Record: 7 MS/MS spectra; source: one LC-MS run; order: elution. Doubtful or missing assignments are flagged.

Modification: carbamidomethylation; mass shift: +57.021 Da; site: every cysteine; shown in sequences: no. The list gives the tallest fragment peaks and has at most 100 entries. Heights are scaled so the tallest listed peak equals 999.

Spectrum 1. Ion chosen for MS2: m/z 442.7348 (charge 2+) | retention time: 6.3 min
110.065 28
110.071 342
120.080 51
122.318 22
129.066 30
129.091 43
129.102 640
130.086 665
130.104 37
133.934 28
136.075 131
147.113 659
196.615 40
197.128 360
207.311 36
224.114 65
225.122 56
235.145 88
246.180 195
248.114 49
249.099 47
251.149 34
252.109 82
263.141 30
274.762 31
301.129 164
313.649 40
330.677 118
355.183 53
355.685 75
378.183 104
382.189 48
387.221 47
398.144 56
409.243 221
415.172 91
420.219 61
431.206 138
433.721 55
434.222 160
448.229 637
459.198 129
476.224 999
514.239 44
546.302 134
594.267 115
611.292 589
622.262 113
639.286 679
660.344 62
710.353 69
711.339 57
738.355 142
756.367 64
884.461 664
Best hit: [-17.0265]-QLNHYVK
Confidence: 99%
Other candidates: none close
Interpreted peaks: b4 476.22, b5 639.29, y1-17 130.09, prec 884.46, y1 147.11, y1-18 129.10, a4 448.23, a5 611.29, a2 197.13, imm H 110.07, y3 409.24, y2 246.18, int(HY) 301.13, prec-17^2+ 434.22, b6 738.36, y4 546.30, imm Y 136.08, b4-17 459.20, y5^2+ 330.68, b5-17 622.26, int(NHY) 415.17, int(NH) 252.11, int(NH-28) 224.11, y5 660.34, b2 225.12, y6^2+ 387.22, int(NHYV) 514.24, y1-18 isotope 130.10

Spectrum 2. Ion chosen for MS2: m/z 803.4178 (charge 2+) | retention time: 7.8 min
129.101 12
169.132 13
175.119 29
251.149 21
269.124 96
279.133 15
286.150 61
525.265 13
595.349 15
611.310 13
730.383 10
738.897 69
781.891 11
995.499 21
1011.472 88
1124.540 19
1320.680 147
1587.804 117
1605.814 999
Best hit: ERPVLPSSESFTTR
Confidence: 90%
Other candidates: none close
Interpreted peaks: prec 1605.81, y12 1320.68, b2-17 269.12, y9 1011.47, y13^2+ 738.90, b2 286.15, y1 175.12, b9 995.50, y10 1124.54, b5 595.35, y5 611.31, y13-17^2+ 730.38

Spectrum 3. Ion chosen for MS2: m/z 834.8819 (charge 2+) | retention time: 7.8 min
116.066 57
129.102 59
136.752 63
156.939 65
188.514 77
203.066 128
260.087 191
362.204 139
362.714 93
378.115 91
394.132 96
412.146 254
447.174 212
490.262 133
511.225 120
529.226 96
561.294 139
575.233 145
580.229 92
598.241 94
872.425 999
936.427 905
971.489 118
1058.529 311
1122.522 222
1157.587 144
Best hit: SDGSTVSVPM[+15.9949]MAQTNK
Confidence: 50%
Other candidates: SDGSTVSVPMM[+15.9949]AQTNK (35%)
Interpreted peaks for the leading candidate: y8-64 872.43, y8 936.43, y10-64 1058.53, y10 1122.52, int(PM[+15.9949]MA) 447.17, b3 260.09, int(PM[+15.9949]MAQ) 575.23, y3 362.20, y5 561.29, y4 490.26, b2 203.07, b6-18 529.23, y1-18 129.10

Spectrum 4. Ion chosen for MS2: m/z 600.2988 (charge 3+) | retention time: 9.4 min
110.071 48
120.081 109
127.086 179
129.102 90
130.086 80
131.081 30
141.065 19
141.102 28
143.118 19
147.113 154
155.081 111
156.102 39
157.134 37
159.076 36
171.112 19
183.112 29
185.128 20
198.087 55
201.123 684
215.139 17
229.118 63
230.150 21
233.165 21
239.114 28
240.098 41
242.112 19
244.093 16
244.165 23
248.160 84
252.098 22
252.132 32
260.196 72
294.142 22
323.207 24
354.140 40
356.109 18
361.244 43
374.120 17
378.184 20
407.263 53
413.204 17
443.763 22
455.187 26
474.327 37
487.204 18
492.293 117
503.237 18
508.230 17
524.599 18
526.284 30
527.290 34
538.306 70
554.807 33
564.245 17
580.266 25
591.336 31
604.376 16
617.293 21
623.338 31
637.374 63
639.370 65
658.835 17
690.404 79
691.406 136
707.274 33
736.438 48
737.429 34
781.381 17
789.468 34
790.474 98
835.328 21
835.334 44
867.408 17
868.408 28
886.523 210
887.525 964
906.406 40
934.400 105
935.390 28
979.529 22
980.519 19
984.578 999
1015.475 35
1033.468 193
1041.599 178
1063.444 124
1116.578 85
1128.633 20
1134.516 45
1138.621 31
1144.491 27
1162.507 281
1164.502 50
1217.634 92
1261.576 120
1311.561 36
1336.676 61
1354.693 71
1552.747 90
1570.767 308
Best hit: DISEHTHDQVVMFIK
Confidence: 99%
Other candidates: none close
Interpreted peaks: a2 201.12, y13 1570.77, b10 1162.51, y1 147.11, b9 1063.44, b11 1261.58, imm F 120.08, y10 1217.63, y13-18 1552.75, y1-18 129.10, y9 1116.58, y1-17 130.09, y2 260.20, y11 1354.69, y4 538.31, y5 637.37, b2 229.12, y11-18 1336.68, y3 407.26, y6 736.44, imm H 110.07, a10 1134.52, int(SEH) 354.14, b8 935.39, b10-18 1144.49, int(SEHT) 455.19, y8 979.53, int(VMF) 378.18, b5-18 564.25

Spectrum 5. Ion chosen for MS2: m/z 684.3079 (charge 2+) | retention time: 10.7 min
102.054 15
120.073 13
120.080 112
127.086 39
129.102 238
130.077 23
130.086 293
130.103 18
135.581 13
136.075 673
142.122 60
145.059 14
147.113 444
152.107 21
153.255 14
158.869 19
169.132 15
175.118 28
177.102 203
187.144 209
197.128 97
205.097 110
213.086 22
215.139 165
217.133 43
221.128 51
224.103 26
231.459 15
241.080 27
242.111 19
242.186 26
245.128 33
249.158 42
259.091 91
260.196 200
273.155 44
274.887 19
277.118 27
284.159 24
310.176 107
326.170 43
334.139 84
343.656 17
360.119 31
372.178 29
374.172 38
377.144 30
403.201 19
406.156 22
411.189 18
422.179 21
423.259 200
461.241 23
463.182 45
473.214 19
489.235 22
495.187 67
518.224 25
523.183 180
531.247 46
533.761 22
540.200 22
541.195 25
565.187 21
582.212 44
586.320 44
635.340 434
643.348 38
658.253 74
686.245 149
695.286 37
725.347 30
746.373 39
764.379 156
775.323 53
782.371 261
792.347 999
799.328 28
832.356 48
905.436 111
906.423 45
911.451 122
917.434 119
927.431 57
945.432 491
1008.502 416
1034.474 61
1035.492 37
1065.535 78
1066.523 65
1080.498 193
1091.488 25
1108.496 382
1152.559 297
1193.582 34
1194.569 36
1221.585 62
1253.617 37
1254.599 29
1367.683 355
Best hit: GFEELPLCSCR
Confidence: 99%
Other candidates: none close
Interpreted peaks: y6 792.35, a2 177.10, imm F 120.08, y7 905.44, b2 205.10, b3 334.14, y8 1034.47, y6-17 775.32, b4 463.18, y4 582.21, y5 695.29, y1 175.12, y4-17 565.19, y3 422.18, imm E 102.05

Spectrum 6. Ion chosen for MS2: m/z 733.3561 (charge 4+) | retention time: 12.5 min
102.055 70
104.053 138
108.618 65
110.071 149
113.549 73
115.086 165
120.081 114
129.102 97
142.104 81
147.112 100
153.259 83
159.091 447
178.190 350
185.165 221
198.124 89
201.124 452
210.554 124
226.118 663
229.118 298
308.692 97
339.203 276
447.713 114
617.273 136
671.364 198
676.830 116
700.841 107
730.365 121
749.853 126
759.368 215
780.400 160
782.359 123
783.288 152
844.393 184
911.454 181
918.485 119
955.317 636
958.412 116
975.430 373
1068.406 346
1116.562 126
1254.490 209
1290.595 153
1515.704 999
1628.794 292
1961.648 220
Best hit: VEPQLAEDQPVHGDLDLVMNLM[+15.9949]DAHK
Confidence: 90%
Other candidates: none close
Interpreted peaks: b14 1515.70, a2 201.12, y8 975.43, b2 229.12, b15 1628.79, int(PQL) 339.20, y7 844.39, y7-64 780.40, imm H 110.07, imm M 104.05, y5 617.27, b14-17^2+ 749.85, y6 730.37, y8-17 958.41, b13^2+ 700.84, y1 147.11, y1-18 129.10, imm E 102.06

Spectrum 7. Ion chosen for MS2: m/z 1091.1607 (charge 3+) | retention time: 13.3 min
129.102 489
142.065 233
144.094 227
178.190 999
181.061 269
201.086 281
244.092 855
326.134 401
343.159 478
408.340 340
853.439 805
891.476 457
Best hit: QDVEALWENM[+15.9949]AVIDCFASDHAPHTLEEK
Confidence: 60%
Other candidates: another sequence or form (40%)
Interpreted peaks: b2 244.09, y7 853.44, y1-18 129.10, b3 343.16, b3-17 326.13, int(EA) 201.09

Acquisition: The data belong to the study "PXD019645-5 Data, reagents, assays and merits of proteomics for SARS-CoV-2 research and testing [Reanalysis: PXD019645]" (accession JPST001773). Enzyme used for proteolysis: trypsin. Mass spectrometer used: Orbitrap Fusion Lumos.